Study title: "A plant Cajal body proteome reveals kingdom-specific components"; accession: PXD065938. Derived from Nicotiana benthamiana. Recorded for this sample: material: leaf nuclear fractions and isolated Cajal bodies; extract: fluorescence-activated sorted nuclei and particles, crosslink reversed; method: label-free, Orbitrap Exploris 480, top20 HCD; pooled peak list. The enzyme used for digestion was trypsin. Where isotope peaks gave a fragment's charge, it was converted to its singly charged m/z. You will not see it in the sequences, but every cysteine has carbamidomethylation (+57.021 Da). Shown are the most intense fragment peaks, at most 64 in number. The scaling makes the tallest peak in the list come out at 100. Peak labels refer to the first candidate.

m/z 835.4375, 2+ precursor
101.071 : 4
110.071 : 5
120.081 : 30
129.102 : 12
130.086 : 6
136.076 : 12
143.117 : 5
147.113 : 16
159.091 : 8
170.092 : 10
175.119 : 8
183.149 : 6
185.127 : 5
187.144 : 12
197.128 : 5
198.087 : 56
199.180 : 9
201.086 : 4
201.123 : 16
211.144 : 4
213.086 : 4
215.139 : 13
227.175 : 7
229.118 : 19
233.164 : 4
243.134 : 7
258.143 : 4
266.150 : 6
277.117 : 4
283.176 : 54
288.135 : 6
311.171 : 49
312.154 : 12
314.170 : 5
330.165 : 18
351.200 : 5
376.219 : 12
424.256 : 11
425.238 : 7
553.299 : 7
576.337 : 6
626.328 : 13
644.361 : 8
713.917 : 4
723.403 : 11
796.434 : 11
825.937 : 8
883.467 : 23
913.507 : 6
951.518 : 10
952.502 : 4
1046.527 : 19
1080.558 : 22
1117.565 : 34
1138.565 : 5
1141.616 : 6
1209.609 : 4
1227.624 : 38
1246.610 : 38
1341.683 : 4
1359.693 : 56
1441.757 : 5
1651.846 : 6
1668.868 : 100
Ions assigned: 147.113 [y(1) +K]; 376.219 [y(3) +TQ]; 576.337 [y(5) +TV]; 723.403 [y(6) +F]; 951.518 [y(8) +DI]; 1080.558 [y(9) +E]; 1227.624 [y(10) +F]; 1441.757 [y(12) +TL]; 229.118 [b(2) +VE]; 330.165 [b(3) +T]; 129.102 [y(1)-H2O]; 130.086 [y(1)-NH3]; 258.143 [y(2)-NH3]; 1209.609 [y(10)-H2O]; 312.154 [b(3)-H2O]; 425.238 [b(4)-H2O]; 201.123 [a(2)]; 101.071 [imm Q]; 120.081 [imm F]
ID: VETLFEDIFTVTQK
Confidence: confident
Competing matches: none
Mods: none
Chemical formula: C77H120N16O25
Calculated monoisotopic mass: 1668.8611 Da
Error: -0.4 ppm